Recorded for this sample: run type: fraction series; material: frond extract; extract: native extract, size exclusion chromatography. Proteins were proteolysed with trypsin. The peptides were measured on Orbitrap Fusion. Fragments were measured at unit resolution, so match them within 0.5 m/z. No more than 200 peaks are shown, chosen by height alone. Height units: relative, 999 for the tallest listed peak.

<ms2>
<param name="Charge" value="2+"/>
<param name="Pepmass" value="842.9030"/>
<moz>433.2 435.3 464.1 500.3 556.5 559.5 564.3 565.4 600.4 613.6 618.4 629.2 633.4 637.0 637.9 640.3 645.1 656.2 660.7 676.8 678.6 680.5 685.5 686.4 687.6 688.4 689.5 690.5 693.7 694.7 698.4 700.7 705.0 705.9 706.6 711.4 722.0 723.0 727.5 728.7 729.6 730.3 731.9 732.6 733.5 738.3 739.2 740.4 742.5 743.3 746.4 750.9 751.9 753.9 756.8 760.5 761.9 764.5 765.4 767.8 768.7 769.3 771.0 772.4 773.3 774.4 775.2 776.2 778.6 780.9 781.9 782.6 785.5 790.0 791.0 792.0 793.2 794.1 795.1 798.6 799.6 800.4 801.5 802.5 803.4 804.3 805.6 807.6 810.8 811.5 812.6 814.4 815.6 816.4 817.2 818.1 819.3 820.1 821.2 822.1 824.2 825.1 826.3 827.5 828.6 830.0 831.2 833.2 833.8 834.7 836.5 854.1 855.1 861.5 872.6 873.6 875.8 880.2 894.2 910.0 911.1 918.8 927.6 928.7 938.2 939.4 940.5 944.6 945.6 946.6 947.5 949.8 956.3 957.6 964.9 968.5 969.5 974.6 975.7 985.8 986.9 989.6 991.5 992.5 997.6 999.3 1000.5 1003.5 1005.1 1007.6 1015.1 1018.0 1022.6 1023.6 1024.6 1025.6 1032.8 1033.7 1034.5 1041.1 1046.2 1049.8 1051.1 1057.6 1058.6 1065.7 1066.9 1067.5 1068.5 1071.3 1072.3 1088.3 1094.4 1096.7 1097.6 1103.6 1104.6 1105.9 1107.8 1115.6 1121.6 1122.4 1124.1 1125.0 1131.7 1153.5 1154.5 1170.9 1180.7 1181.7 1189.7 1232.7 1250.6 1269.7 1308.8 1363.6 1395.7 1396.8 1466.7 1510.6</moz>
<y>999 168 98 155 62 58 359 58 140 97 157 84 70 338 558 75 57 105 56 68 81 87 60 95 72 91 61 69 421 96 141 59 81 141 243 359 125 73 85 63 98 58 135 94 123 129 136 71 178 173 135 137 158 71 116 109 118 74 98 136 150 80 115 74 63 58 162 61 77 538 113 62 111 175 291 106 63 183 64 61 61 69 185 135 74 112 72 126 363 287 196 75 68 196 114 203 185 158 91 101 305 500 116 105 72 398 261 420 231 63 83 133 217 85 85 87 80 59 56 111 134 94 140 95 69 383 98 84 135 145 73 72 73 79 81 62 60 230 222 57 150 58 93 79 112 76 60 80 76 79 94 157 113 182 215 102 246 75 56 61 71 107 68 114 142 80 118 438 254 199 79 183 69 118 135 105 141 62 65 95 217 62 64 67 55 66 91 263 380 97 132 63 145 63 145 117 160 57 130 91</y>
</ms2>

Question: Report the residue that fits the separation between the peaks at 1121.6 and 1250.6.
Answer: With a residue mass of 129.0, glutamate (E) matches the gap of 129.0.

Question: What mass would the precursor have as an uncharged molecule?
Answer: The m/z less the proton mass (1.00728), all multiplied by 2, is 1683.791 Da.

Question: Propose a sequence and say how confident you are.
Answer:
  AM[Oxidation]ASQIQDLFELM[Oxidation]R | 99%

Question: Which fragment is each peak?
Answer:
  435.3 y3
  564.3 y4
  711.4 y5
  824.2 y6
  939.4 y7
  1067.5 y8
  1180.7 y9
  1308.8 y10
  1395.7 y11
  1466.7 y12
  618.4 b6
  746.4 b7
  861.5 b8
  974.6 b9
  1121.6 b10
  1250.6 b11
  1363.6 b12
  1510.6 b13
  600.4 b6-H2O
  957.6 b9-NH3
  1103.6 b10-H2O
  1104.6 b10-NH3
  1232.7 b11-H2O
  565.4 y4 M+1
  940.5 y7 M+1
  1068.5 y8 M+1
  1122.4 b10 M+1
  1181.7 y9 M+1
  1396.8 y11 M+1